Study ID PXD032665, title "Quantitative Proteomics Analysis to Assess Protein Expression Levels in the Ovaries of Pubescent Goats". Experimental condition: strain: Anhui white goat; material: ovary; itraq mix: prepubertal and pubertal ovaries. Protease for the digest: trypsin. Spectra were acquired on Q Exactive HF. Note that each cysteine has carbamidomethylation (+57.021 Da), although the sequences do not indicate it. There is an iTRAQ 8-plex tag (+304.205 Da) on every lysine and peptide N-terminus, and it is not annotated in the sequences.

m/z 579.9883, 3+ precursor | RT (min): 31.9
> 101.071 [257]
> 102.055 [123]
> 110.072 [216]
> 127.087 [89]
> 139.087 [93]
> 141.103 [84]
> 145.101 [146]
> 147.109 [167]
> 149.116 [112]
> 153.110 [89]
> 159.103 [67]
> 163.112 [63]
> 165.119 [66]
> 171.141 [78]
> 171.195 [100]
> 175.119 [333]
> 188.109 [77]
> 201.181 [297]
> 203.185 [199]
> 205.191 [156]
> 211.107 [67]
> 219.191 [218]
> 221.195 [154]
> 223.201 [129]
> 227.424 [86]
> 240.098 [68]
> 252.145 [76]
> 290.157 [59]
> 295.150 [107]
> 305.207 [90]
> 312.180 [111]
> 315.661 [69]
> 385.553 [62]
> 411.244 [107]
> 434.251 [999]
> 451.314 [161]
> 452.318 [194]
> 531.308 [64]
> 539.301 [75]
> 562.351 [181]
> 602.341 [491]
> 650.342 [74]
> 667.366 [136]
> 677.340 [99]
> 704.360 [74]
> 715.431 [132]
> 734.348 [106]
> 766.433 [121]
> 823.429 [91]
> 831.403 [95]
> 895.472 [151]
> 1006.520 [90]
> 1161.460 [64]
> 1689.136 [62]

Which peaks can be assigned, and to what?
434.25 is b1; 602.34 is b3; 175.12 is y1; 101.07 is imm(Q); 110.07 is imm(H); 895.47 is y7; 667.37 is y5; 715.43 is b4; 102.06 is imm(E); 766.43 is y6; 312.18 is y2; 411.24 is y3; 295.15 is y2-NH3; 1006.52 is y8-NH3; 539.30 is y4; 650.34 is y5-NH3; 531.31 is b2

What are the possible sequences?
EPALQEVQQVHR
ID confidence: 99%

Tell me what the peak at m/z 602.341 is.
That peak, m/z 602.341, is b3: the first 3 residues (EPA), charge 1+.

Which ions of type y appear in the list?
y1, y2, y3, y4, y5, y6 and y7.

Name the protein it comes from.
Syncoilin, intermediate filament protein (SYNC, A0A8C2N5G9), residues 202 to 213.

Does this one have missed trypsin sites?
No.